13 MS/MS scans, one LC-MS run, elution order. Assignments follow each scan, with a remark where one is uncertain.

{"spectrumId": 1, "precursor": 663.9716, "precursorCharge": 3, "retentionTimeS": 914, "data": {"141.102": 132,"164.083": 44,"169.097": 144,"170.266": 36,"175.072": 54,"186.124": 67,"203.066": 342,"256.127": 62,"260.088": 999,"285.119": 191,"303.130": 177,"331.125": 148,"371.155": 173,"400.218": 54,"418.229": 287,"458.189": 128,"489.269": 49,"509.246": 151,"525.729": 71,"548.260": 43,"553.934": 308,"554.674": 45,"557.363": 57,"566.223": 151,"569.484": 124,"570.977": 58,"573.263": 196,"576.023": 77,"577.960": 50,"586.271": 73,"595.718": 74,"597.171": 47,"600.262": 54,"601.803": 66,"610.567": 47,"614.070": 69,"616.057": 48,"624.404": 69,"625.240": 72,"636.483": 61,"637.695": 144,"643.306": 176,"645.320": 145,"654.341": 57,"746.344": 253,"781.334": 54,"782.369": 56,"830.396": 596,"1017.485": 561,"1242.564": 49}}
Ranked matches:
* SDGAPASDSK(+57.02)PGSSEAAPSSK [uncertain, 40%]
Peaks accounted for: 141.102 (internal-AP-CO) | 169.097 (internal-AP) | 175.072 (a2) | 203.066 (b2) | 256.127 (internal-PAS) | 260.088 (b3) | 303.130 (a4) | 331.125 (b4) | 371.155 (internal-PASD) | 400.218 (y4-H2O) | 418.229 (y4) | 458.189 (internal-PASDS) | 489.269 (y5) | 509.246 (y11++) | 601.803 (y12++) | 643.306 (internal-PASDSK(+57.02)) | 645.320 (y13++) | 746.344 (y15++) | 830.396 (y17++) | 1017.485 (y11)

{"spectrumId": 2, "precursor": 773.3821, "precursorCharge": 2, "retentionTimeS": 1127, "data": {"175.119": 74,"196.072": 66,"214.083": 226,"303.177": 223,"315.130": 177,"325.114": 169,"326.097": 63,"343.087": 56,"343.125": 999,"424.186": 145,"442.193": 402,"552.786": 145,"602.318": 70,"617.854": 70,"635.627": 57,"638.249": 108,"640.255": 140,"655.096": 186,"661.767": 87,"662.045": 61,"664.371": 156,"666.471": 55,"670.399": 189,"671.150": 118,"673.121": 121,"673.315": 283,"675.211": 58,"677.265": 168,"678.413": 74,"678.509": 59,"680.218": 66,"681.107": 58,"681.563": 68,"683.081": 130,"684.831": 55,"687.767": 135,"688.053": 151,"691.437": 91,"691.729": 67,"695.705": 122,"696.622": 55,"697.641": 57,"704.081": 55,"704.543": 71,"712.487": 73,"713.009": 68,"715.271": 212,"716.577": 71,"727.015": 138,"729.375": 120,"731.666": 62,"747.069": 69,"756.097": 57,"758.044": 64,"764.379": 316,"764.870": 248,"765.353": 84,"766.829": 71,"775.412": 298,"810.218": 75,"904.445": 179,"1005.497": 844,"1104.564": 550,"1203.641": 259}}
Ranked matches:
* (+42.01)-NGEVVTESQKEQR [favoured, 75%]
Peaks accounted for: 175.119 (y1) | 196.072 (b2-H2O) | 214.083 (b2) | 303.177 (y2) | 315.130 (a3) | 325.114 (b3-H2O) | 326.097 (b3-NH3) | 343.125 (b3) | 424.186 (b4-H2O) | 442.193 (b4) | 552.786 (y9++) | 602.318 (y10++) | 764.379 (p-H2O++) | 764.870 (p-NH3++) | 775.412 (y6) | 904.445 (y7) | 1005.497 (y8) | 1104.564 (y9) | 1203.641 (y10)

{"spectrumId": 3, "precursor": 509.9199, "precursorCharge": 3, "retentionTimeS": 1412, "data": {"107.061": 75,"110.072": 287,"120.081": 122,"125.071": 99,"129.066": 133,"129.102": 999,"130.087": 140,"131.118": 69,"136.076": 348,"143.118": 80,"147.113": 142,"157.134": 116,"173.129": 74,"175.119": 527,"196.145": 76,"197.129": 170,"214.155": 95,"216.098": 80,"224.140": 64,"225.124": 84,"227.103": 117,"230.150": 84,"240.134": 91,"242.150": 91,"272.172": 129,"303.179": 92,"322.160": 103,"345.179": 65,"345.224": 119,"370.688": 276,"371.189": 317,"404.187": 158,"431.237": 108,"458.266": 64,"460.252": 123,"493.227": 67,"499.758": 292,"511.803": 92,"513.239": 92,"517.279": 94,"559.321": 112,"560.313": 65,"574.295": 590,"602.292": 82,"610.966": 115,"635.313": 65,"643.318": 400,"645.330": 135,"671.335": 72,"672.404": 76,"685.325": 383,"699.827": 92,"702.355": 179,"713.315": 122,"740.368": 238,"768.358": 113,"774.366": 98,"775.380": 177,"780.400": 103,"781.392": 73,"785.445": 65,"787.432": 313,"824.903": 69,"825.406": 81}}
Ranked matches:
* TNEKEQ(-17.03)LQGLNDR [uncertain, 60%]
* TN(-17.03)EKEQLQGLNDR [outside chance, 5%]
Peaks accounted for (top candidate): 175.119 (y1) | 216.098 (b2) | 404.187 (y3) | 517.279 (y4) | 574.295 (y5) | 685.325 (y6-NH3) | 702.355 (y6) | 713.315 (b6)

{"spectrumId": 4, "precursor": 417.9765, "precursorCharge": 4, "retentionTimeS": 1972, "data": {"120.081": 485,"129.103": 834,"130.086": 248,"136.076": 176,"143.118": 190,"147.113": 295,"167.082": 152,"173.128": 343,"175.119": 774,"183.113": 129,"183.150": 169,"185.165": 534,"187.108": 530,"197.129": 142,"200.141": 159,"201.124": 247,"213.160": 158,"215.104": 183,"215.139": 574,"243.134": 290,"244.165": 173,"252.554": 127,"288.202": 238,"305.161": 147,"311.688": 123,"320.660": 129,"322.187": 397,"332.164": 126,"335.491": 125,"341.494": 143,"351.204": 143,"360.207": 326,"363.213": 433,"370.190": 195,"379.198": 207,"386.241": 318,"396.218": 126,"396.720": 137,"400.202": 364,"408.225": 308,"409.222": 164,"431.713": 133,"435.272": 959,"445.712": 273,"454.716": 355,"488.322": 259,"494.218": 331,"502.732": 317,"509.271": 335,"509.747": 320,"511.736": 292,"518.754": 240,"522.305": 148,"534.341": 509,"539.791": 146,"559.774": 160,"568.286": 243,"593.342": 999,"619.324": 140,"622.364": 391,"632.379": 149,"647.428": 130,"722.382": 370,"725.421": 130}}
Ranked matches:
* (+42.01)-KREDAEHNLVLFR [outside chance, 35%]
Peaks accounted for: 120.081 (F immonium) | 143.118 (a1) | 175.119 (y1) | 305.161 (y2-NH3) | 322.187 (y2) | 341.494 (b8+++) | 435.272 (y3) | 445.712 (b7-H2O++) | 454.716 (b7++) | 502.732 (b8-H2O++) | 511.736 (b8++) | 534.341 (y4) | 647.428 (y5)

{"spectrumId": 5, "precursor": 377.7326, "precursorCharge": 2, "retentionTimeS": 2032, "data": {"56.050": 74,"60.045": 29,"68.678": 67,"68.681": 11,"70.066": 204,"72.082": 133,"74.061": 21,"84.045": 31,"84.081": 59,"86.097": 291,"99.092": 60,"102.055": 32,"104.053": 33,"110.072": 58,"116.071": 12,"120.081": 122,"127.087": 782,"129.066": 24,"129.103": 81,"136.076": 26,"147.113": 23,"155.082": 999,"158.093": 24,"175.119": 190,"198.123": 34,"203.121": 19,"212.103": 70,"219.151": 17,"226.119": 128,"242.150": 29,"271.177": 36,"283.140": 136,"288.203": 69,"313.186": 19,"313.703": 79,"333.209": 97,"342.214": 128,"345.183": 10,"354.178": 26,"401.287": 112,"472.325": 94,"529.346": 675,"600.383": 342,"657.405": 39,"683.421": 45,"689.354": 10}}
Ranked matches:
* (+26.02)-AGAGALLR [probable, 85%]
Peaks accounted for: 70.066 (a1) | 86.097 (L/I immonium) | 127.087 (a2) | 129.066 (internal-GA) | 155.082 (b2) | 158.093 (y1-NH3) | 175.119 (y1) | 198.123 (a3) | 226.119 (b3) | 242.150 (internal-GAL) | 271.177 (y2-NH3) | 283.140 (b4) | 288.203 (y2) | 313.186 (internal-AGAL) | 354.178 (b5) | 401.287 (y3) | 472.325 (y4) | 529.346 (y5) | 600.383 (y6) | 657.405 (y7)

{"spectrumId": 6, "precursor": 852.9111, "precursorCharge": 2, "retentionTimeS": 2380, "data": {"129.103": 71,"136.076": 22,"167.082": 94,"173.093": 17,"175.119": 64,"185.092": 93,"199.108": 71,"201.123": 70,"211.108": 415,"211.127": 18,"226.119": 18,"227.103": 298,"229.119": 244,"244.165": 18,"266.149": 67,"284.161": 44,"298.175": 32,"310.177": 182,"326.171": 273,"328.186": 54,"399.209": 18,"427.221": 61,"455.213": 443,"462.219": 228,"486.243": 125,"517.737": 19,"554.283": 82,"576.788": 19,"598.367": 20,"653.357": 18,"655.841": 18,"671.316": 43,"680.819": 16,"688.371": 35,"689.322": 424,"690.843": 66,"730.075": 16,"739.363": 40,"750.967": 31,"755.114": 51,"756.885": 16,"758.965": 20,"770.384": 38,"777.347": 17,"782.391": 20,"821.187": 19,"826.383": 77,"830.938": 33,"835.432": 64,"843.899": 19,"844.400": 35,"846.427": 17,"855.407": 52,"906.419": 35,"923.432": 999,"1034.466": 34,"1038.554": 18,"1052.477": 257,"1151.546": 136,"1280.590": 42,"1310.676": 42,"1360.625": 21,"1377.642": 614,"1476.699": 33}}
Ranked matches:
* (+26.02)-TTVPEVEPPQDSHSR [probable, 90%]
Peaks accounted for: 175.119 (y1) | 199.108 (internal-PE-CO) | 201.123 (a2) | 211.108 (b2-H2O) | 226.119 (internal-PQ) | 227.103 (internal-PE) | 229.119 (b2) | 298.175 (internal-TVP) | 310.177 (b3-H2O) | 326.171 (internal-VPE) | 328.186 (b3) | 399.209 (y3) | 427.221 (internal-TVPE) | 455.213 (internal-PEVE) | 462.219 (y8++) | 486.243 (y4) | 517.737 (y9-H2O++) | 554.283 (b5) | 653.357 (b6) | 680.819 (y12-NH3++) | 689.322 (y12++) | 782.391 (b7) | 826.383 (y7) | 843.899 (p-H2O++) | 844.400 (p-NH3++) | 906.419 (y8-NH3) | 923.432 (y8) | 1034.466 (y9-H2O) | 1052.477 (y9) | 1151.546 (y10) | 1280.590 (y11) | 1360.625 (y12-NH3) | 1377.642 (y12) | 1476.699 (y13)

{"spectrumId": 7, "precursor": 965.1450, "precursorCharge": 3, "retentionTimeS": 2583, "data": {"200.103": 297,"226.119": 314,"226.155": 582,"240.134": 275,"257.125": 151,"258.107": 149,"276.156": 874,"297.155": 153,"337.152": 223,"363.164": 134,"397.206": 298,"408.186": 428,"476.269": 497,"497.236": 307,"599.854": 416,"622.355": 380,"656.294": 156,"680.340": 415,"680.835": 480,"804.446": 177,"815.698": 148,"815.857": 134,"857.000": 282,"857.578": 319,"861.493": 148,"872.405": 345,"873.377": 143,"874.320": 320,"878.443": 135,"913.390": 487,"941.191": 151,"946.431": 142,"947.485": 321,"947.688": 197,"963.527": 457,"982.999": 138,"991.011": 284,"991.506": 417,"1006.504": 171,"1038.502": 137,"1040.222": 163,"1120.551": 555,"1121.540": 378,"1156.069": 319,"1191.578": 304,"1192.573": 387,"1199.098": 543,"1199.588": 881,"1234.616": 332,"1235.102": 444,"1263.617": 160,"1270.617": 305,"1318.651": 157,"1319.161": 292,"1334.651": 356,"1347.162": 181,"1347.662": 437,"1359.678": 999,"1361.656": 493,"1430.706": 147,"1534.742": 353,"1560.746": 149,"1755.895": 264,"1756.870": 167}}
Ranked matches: none found

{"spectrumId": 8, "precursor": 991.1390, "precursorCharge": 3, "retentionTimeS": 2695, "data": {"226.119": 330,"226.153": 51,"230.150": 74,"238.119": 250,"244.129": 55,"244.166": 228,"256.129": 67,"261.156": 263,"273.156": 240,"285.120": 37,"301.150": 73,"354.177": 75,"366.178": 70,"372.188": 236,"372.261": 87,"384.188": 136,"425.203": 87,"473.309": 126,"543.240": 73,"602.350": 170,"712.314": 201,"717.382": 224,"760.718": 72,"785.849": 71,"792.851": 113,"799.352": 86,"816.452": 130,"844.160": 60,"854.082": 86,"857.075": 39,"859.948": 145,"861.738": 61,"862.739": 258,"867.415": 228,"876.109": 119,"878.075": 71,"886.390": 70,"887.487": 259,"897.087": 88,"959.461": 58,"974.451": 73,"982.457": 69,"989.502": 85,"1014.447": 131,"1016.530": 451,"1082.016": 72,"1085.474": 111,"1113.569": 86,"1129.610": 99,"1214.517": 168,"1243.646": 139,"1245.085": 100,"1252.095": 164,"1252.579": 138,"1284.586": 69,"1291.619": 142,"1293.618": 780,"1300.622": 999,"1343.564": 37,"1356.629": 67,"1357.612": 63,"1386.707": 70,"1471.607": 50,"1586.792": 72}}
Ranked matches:
* ATAQPPTETGESSQAEE(+14.02)NIEAVDETKPK [favoured, 80%]
* ATAQPPTETGESSQAE(+14.02)ENIEAVDETKPK [outside chance, 5%]
Peaks accounted for (top candidate): 226.119 (b3-H2O) | 226.153 (y2-H2O) | 230.150 (internal-TK) | 244.129 (b3) | 244.166 (y2) | 301.150 (internal-TAQ) | 354.177 (b4-H2O) | 372.188 (b4) | 372.261 (y3) | 425.203 (internal-PPTE) | 473.309 (y4) | 602.350 (y5) | 717.382 (y6) | 816.452 (y7) | 887.487 (y8) | 1016.530 (y9) | 1129.610 (y10) | 1243.646 (y11) | 1252.095 (y23++) | 1291.619 (y24-H2O++) | 1300.622 (y24++) | 1386.707 (y12) | 1586.792 (y14)

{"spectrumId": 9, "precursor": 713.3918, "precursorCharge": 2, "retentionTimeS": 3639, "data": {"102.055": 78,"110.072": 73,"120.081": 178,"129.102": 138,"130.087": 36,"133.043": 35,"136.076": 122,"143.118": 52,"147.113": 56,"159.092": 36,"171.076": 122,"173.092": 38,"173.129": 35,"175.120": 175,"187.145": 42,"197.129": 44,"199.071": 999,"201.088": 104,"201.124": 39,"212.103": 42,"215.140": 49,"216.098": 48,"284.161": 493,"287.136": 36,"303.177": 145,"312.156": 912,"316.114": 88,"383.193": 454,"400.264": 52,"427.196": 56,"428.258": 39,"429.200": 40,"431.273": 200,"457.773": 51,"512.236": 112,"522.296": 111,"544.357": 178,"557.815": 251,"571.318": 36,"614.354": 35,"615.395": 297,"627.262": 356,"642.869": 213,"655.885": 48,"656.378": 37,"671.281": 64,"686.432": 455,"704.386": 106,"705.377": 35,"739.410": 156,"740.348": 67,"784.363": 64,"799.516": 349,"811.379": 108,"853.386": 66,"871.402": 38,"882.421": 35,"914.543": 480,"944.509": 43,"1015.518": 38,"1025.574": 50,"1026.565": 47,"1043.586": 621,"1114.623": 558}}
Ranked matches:
* (+26.02)-DGLAEDLAALKQR [probable, 90%]
Peaks accounted for: 102.055 (E immonium) | 171.076 (a2) | 173.092 (internal-AE-CO) | 175.120 (y1) | 199.071 (b2) | 201.088 (internal-AE) | 284.161 (a3) | 303.177 (y2) | 312.156 (b3) | 316.114 (internal-AED) | 383.193 (b4) | 400.264 (y7++) | 429.200 (internal-LAED) | 431.273 (y3) | 457.773 (y8++) | 512.236 (b5) | 522.296 (y9++) | 544.357 (y4) | 557.815 (y10++) | 614.354 (y11++) | 615.395 (y5) | 627.262 (b6) | 642.869 (y12++) | 686.432 (y6) | 704.386 (p-H2O++) | 740.348 (b7) | 799.516 (y7) | 811.379 (b8) | 882.421 (b9) | 914.543 (y8) | 1025.574 (y9-H2O) | 1026.565 (y9-NH3) | 1043.586 (y9) | 1114.623 (y10)

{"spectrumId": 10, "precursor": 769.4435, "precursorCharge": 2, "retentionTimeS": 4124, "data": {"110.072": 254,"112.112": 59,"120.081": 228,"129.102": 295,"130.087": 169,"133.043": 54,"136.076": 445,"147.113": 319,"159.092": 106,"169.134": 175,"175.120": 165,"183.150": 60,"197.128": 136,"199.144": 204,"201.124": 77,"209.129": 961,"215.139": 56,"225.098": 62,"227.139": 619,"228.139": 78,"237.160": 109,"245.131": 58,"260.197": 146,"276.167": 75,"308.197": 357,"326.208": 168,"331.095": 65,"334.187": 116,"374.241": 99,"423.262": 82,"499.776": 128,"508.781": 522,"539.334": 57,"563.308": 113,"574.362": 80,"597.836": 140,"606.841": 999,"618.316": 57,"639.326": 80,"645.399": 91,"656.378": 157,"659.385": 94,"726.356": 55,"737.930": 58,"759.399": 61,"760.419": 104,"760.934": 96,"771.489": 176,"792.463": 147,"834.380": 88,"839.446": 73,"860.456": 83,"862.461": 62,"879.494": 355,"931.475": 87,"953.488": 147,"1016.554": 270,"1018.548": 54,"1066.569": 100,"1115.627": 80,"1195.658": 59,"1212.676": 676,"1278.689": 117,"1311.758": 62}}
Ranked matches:
* (+26.02)-ISVPVHSFASLNIK [probable, 85%]
Peaks accounted for: 110.072 (H immonium) | 112.112 (a1) | 120.081 (F immonium) | 129.102 (y1-H2O) | 130.087 (y1-NH3) | 147.113 (y1) | 169.134 (internal-VP-CO) | 197.128 (internal-VP) | 199.144 (a2) | 201.124 (internal-SL) | 209.129 (b2-H2O) | 225.098 (internal-HS) | 227.139 (b2) | 260.197 (y2) | 308.197 (b3-H2O) | 326.208 (b3) | 334.187 (internal-PVH) | 374.241 (y3) | 423.262 (b4) | 499.776 (y9-H2O++) | 508.781 (y9++) | 574.362 (y5) | 597.836 (y11-H2O++) | 606.841 (y11++) | 639.326 (internal-PVHSFA) | 645.399 (y6) | 656.378 (y12++) | 659.385 (b6) | 760.934 (p-NH3++) | 792.463 (y7) | 862.461 (y8-NH3) | 879.494 (y8) | 1016.554 (y9) | 1115.627 (y10) | 1195.658 (y11-NH3) | 1212.676 (y11) | 1278.689 (b12)

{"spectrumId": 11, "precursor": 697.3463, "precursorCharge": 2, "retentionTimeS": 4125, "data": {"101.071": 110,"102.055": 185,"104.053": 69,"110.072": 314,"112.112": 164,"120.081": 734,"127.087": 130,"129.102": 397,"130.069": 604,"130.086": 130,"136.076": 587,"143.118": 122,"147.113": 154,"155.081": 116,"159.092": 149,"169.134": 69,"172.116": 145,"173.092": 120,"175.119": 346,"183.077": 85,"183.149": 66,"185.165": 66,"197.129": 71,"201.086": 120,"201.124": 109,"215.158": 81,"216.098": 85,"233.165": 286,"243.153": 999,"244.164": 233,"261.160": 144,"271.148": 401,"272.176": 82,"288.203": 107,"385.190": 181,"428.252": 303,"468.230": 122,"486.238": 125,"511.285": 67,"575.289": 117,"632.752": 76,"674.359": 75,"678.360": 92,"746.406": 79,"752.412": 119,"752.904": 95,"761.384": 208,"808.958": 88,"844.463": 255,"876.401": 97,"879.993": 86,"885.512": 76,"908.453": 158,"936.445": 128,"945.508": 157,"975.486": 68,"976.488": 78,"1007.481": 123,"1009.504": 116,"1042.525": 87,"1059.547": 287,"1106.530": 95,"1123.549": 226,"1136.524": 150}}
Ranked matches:
* (+26.02)-IMNTFSVM(+15.99)PSPK [probable, 85%]
Peaks accounted for: 104.053 (M immonium) | 112.112 (a1) | 120.081 (F immonium) | 129.102 (y1-H2O) | 130.086 (y1-NH3) | 147.113 (y1) | 216.098 (internal-NT) | 243.153 (a2) | 244.164 (y2) | 271.148 (b2) | 385.190 (b3) | 428.252 (y4) | 468.230 (b4-H2O) | 486.238 (b4) | 511.285 (y5-CH4SO) | 575.289 (y5) | 674.359 (y6) | 761.384 (y7) | 844.463 (y8-CH4SO) | 908.453 (y8) | 945.508 (y9-CH4SO) | 1009.504 (y9) | 1059.547 (y10-CH4SO) | 1106.530 (y10-NH3) | 1123.549 (y10)

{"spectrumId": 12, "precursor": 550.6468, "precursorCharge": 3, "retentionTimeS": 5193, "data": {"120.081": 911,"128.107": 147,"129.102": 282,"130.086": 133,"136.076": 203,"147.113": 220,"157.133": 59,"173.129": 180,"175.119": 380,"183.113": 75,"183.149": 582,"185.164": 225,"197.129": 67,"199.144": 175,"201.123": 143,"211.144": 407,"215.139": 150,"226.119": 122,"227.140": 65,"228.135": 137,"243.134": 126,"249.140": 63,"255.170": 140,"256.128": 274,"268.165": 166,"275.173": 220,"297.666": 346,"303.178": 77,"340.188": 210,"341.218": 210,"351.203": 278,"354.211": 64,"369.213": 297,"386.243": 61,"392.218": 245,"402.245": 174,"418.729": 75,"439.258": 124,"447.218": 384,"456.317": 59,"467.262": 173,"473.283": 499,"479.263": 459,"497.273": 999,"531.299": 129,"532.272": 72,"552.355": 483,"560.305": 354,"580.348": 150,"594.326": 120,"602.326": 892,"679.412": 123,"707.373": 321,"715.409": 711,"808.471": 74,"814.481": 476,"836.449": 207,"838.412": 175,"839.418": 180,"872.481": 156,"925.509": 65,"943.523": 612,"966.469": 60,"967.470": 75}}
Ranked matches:
* (+26.02)-LAGTQPLEVLEAVQR [probable, 85%]
Peaks accounted for: 175.119 (y1) | 183.149 (a2) | 211.144 (b2) | 215.139 (internal-LE-CO) | 226.119 (internal-QP) | 228.135 (internal-VQ) | 243.134 (internal-LE) | 268.165 (b3) | 303.178 (y2) | 340.188 (internal-PLE) | 341.218 (a4) | 351.203 (b4-H2O) | 369.213 (b4) | 402.245 (y3) | 439.258 (internal-PLEV) | 473.283 (y4) | 479.263 (b5-H2O) | 497.273 (b5) | 594.326 (b6) | 602.326 (y5) | 715.409 (y6) | 814.481 (y7) | 836.449 (b8) | 925.509 (y8-H2O) | 943.523 (y8)

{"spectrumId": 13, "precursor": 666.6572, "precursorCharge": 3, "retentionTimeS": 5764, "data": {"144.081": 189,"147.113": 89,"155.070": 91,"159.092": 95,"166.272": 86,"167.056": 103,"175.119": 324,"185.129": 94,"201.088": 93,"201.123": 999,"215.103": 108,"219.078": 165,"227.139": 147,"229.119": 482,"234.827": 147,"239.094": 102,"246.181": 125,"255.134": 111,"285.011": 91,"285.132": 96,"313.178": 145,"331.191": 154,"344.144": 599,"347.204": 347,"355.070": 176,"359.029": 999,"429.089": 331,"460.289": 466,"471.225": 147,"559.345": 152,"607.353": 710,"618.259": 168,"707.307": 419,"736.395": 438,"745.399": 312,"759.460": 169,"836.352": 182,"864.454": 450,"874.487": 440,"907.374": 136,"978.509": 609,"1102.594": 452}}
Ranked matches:
* (+26.02)-LDFSM(+15.99)AEALNQEFLATR [favoured, 75%]
Peaks accounted for: 175.119 (y1) | 227.139 (a2) | 255.134 (b2) | 347.204 (y3) | 460.289 (y4) | 471.225 (b4-H2O) | 607.353 (y5) | 618.259 (b5-H2O) | 707.307 (b6) | 736.395 (y6) | 836.352 (b7) | 864.454 (y7) | 907.374 (b8) | 978.509 (y8)

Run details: Species in the dataset: Homo sapiens and Mus musculus. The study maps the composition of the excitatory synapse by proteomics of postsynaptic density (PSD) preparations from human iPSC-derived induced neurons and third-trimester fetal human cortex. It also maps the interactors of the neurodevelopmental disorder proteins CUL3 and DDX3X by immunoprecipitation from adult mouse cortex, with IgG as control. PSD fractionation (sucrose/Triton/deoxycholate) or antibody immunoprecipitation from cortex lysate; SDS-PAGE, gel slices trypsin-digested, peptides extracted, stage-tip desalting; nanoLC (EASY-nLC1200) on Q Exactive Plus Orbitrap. Sample conditions: strain: hiPSC-derived induced neurons; material: induced neurons; time: 3 weeks; extract: postsynaptic density fraction. Proteins were subjected to digestion with trypsin. Precursors were fragmented using HCD.